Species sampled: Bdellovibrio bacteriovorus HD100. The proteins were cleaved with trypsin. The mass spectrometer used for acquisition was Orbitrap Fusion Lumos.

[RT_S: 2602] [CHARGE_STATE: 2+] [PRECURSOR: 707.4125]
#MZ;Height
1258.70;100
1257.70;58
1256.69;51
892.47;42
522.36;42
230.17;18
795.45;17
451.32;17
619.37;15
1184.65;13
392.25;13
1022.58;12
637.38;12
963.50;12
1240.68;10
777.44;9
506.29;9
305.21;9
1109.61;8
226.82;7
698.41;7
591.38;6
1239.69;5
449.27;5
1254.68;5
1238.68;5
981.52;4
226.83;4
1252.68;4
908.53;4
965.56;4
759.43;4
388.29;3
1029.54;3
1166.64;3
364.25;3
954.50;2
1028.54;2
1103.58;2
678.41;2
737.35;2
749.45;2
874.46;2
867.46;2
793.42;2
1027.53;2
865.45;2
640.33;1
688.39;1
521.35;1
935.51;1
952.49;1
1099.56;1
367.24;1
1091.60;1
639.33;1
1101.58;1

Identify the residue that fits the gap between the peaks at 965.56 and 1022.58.
Difference 57.02, in line with glycine (G) (residue mass 57.02).

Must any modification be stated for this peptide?
Yes, it has a TMTpro tag on the N-terminus and a TMTpro tag on K9.

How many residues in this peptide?
It has 9 residues.

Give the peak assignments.
451.32 (y1 +K(tmtpro)), 522.36 (y2 +A), 637.38 (y3 +D), 795.45 (y5 +SA), 908.53 (y6 +L), 965.56 (y7 +G), 1022.58 (y8 +G), 392.25 (b1 +(tmtpro)-S), 449.27 (b2 +G), 506.29 (b3 +G), 619.37 (b4 +L), 777.44 (b6 +SA), 892.47 (b7 +D), 963.50 (b8 +A), 688.39 (b5-18), 759.43 (b6-18), 874.46 (b7-18), 364.25 (a1), 591.38 (a4), 749.45 (a6), 935.51 (a8), 698.41 (p-18(2+)), 305.21 (tag ion)

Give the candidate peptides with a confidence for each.
(tmtpro)-SGGLSADAK(tmtpro)
Chance of being right: 99%

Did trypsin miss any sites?
Missed cleavages: none.

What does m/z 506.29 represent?
Assignment for m/z 506.29: b3, i.e. the first 3 residues (SGG), charge 1+.

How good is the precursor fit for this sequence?
Theoretical m/z 707.4133; mass error -1.1 ppm.